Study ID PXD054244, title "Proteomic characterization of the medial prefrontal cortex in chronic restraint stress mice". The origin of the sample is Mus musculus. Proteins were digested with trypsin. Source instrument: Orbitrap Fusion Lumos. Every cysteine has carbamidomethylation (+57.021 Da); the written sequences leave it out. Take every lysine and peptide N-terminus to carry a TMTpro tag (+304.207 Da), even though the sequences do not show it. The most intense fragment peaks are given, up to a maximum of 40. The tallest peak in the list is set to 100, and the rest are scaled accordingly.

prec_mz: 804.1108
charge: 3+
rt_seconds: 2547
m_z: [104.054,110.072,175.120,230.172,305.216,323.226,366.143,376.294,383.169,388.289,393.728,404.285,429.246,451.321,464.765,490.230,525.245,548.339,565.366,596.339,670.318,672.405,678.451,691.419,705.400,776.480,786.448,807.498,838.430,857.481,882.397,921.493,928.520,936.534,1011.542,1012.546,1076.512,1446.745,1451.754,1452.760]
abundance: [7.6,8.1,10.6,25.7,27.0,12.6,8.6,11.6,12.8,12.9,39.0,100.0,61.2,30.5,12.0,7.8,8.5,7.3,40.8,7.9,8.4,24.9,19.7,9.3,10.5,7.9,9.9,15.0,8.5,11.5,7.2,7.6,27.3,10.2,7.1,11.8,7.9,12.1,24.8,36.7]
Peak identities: 104.054 -> imm(M), 305.216 -> whole tag, 376.294 -> a1, 383.169 -> int PGNN, 404.285 -> b1, 451.321 -> y1, 525.245 -> int PGNNAA, 548.339 -> y2-NH3, 565.366 -> y2, 672.405 -> b4, 678.451 -> y3, 786.448 -> b5, 807.498 -> y4, 857.481 -> b6, 928.520 -> b7, 936.534 -> y5
Top hit: VPGNNAAISSMQEELNK, 90%
PTMs: only the fixed ones; Protein's organism: Mus musculus; Order not fixed by the main ion series: P2-N4, I8-Q12